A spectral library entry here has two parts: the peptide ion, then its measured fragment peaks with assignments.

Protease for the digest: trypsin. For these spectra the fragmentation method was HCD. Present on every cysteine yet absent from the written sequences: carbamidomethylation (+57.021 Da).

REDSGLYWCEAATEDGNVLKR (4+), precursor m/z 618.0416
x=102.055, h=709, annotation=imm E
x=110.072, h=850
x=120.081, h=962
x=129.102, h=1654
x=130.065, h=2427
x=132.081, h=1269
x=133.043, h=1260, annotation=imm C(cam)
x=136.076, h=7289, annotation=imm Y
x=159.092, h=9999, annotation=imm W
x=173.093, h=767, annotation=internal AT
x=175.119, h=5126, annotation=y1
x=183.149, h=3291
x=185.165, h=795
x=187.087, h=947
x=191.082, h=773
x=211.144, h=1056
x=215.139, h=2849
x=216.103, h=823
x=216.116, h=2274
x=243.134, h=4912
x=262.086, h=975, annotation=internal CE-28
x=290.081, h=2199, annotation=internal CE
x=303.214, h=849, annotation=y2
x=312.178, h=1781
x=328.114, h=6430
x=339.203, h=1836
x=342.202, h=1413
x=350.150, h=706, annotation=internal YW
x=361.118, h=2167, annotation=internal CEA
x=401.178, h=1189, annotation=b3
x=416.299, h=986, annotation=y3
x=425.263, h=1522
x=441.198, h=1734
x=503.296, h=2048
x=516.278, h=1424, annotation=y9^2
x=545.232, h=2510, annotation=b5
x=551.797, h=762, annotation=y10^2
x=554.305, h=3515
x=587.314, h=1393, annotation=y11^2
x=630.321, h=3628, annotation=a6
x=658.316, h=7040, annotation=b6
x=667.389, h=5546
x=686.431, h=3352, annotation=y6
x=716.358, h=752
x=731.850, h=978, annotation=y13^2
x=777.440, h=782
x=778.422, h=1545
x=780.351, h=1650
x=793.384, h=3657, annotation=a7
x=795.448, h=7314
x=801.457, h=2702, annotation=y7
x=821.379, h=8129, annotation=b7
x=876.456, h=1528
x=893.439, h=1538
x=908.533, h=1758
x=928.511, h=1083
x=930.501, h=2378, annotation=y8
x=979.470, h=1098, annotation=a8
x=992.508, h=1468
x=1005.583, h=801
x=1007.458, h=1579, annotation=b8
x=1031.547, h=2798, annotation=y9
x=1102.588, h=1864, annotation=y10
x=1173.626, h=1058, annotation=y11
Confidence: 0.99

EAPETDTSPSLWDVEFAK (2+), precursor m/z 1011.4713
x=110.072, h=229
x=120.081, h=643, annotation=imm F
x=129.102, h=892, annotation=y1-18
x=130.086, h=386, annotation=y1-17
x=136.076, h=835
x=138.055, h=263
x=147.113, h=1107, annotation=y1
x=155.081, h=274
x=159.091, h=295, annotation=imm W
x=167.081, h=277
x=173.092, h=821, annotation=a2
x=175.119, h=323
x=199.108, h=2871, annotation=internal PE-28
x=201.087, h=666, annotation=b2
x=217.082, h=256, annotation=internal TD
x=218.150, h=1223, annotation=y2
x=227.091, h=271
x=227.103, h=5717, annotation=internal PE
x=280.129, h=843, annotation=b3-18
x=282.146, h=250
x=310.139, h=1584, annotation=internal PET-18
x=328.150, h=3088, annotation=internal PET
x=365.219, h=1415, annotation=y3
x=409.173, h=224, annotation=b4-18
x=425.166, h=1318
x=443.177, h=4626, annotation=internal PETD
x=491.212, h=270, annotation=internal DVEF
x=494.261, h=2064, annotation=y4
x=508.205, h=288
x=510.218, h=557, annotation=b5-18
x=526.216, h=1202
x=544.227, h=1127, annotation=internal PETDT
x=593.330, h=2435, annotation=y5
x=595.235, h=729
x=596.307, h=355, annotation=y10^2
x=599.282, h=853, annotation=internal PSLWD
x=613.245, h=1372
x=631.258, h=1142, annotation=internal PETDTS
x=708.355, h=2384, annotation=y6
x=710.294, h=223
x=726.294, h=381, annotation=b7-18
x=756.374, h=828
x=827.392, h=776
x=893.416, h=743
x=894.434, h=2990, annotation=y7
x=902.427, h=1531, annotation=y16-18^2
x=911.429, h=1557, annotation=y16^2
x=911.932, h=2236, annotation=y16^2 13C
x=974.461, h=233
x=1007.516, h=1077, annotation=y8
x=1031.751, h=232
x=1045.499, h=677
x=1061.482, h=275
x=1068.518, h=245
x=1083.587, h=309
x=1094.549, h=860, annotation=y9
x=1121.565, h=226
x=1191.604, h=9999, annotation=y10
x=1229.534, h=321
x=1278.642, h=4001, annotation=y11
x=1379.681, h=2295, annotation=y12
x=1494.713, h=1557, annotation=y13
x=1496.706, h=241
x=1595.760, h=2195, annotation=y14
Confidence: 0.99